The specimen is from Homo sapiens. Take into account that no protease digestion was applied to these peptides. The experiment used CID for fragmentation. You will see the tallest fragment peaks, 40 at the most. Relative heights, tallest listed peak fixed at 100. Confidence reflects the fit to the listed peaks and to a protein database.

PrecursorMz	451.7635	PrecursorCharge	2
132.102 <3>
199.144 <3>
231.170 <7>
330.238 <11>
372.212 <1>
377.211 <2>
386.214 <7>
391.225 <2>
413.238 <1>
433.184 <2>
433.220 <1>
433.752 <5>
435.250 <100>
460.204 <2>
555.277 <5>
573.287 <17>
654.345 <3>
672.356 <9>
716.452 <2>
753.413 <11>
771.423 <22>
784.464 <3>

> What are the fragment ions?
132.102: y1 +I, 231.170: y2 +V, 330.238: y3 +V, 716.452: y7, 460.204: b5, 573.287: b6 +I, 672.356: b7 +V, 771.423: b8 +V, 555.277: b6-18, 654.345: b7-18, 753.413: b8-18, 199.144: int(VV)

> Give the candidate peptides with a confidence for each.
1) DATATIVVI [fairly confident]
2) ATEASLVVL [doubtful]
The fragments do not clearly separate these candidates.

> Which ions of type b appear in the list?
b5, b6, b7 and b8.

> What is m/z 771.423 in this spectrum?
The ion observed at m/z 771.423 is b8. It represents the first 8 residues (DATATIVV), charge 1+.

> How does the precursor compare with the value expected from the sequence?
Theoretical m/z 451.7633; mass error +0.4 ppm.

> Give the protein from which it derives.
SWI/SNF-related matrix-associated actin-dependent regulator of chromatin subfamily A member 1 (SMARCA1, P28370), residues 16 to 24.